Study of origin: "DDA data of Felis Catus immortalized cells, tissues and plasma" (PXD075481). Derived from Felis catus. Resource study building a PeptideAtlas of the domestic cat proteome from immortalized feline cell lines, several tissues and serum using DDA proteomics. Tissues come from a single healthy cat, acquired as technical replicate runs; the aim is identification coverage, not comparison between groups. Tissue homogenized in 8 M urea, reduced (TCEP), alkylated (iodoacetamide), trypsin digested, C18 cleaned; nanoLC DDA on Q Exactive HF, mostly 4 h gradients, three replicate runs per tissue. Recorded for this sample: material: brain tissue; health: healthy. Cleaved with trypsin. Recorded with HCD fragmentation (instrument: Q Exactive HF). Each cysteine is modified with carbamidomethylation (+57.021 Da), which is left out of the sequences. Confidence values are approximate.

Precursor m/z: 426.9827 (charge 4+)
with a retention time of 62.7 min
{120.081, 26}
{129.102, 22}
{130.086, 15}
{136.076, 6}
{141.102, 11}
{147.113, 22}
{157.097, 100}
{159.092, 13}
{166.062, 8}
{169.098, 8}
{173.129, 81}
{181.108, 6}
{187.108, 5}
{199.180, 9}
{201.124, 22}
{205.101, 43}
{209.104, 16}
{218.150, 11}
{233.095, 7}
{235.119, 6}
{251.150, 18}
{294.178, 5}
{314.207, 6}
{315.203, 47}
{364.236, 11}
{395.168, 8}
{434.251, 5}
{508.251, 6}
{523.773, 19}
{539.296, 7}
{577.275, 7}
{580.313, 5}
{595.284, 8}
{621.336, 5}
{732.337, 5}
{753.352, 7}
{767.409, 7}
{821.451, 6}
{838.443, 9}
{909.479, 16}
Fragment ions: y1 +K 147.11, y2 +A 218.15, y3 +P 315.20, y5 +SH 539.30, y7 +DI 767.41, y8 +A 838.44, y9 +A 909.48, y10++ +H 523.77, y11++ +L 580.31, b2 +TM 233.10, y1-H2O 129.10, y1-NH3 130.09, y2-NH3 201.12, y4-H2O 434.25, a2 205.10, SLI internal 314.21, ILH internal 364.24, HAAD internal 395.17
Candidate: TMSLILHAADISHPAK
Confidence in the match: 99%
Other contenders: n/a
Mods: none
Chemical formula: C75H125N21O22S
Calculated mass: 1703.9029 Da
Precursor error: -0.7 ppm
Intensity explained: 44%
Cleavages seen: 10 of 15
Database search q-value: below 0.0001
Protein match: Phosphodiesterase (PDE1A, A0ABI7ZAR6)
Observed mass: 1703.902 Da
Residues the ladder does not order: T1-M2, S3-I5, D10-I11, S12-H13